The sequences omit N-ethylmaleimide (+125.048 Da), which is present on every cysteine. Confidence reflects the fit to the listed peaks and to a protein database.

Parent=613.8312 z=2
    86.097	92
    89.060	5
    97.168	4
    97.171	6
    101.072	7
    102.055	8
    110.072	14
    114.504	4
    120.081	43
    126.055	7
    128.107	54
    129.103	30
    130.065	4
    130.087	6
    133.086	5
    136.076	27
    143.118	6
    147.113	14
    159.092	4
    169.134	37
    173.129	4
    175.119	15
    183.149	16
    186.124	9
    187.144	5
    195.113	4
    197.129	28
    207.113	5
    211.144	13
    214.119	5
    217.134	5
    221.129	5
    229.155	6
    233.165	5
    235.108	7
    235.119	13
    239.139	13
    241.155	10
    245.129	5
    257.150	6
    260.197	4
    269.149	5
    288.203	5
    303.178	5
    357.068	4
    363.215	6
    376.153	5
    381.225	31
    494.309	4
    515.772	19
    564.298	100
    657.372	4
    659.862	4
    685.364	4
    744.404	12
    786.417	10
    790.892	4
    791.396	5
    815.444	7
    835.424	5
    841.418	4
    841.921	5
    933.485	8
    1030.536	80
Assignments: 564.298 is y9^2 | 86.097 is immonium L/I | 1030.536 is y8 | 120.081 is immonium F | 169.134 is a2 | 197.129 is b2 | 136.076 is immonium Y | 515.772 is y8^2 | 175.119 is y1 | 786.417 is y6 | 933.485 is y7 | 288.203 is y2 | 217.134 is internal-PF-CO | 245.129 is internal-PF | 685.364 is y5 | 195.113 is internal-PP
Best match: VPPFTSYFLR
Certainty: very high, 99%
Modified residues: none | Intensity explained: 54% | Bonds covered: 7 of 9 | Taxon: Drosophila melanogaster | Neutral mass: 1225.648 Da | Residues the ladder does not order: S6-F8

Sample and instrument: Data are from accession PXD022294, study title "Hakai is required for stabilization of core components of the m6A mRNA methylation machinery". Organism(s): Drosophila melanogaster. Digestion of the proteins employed trypsin. Peptides were fragmented with HCD and the spectra were recorded on Q Exactive Plus.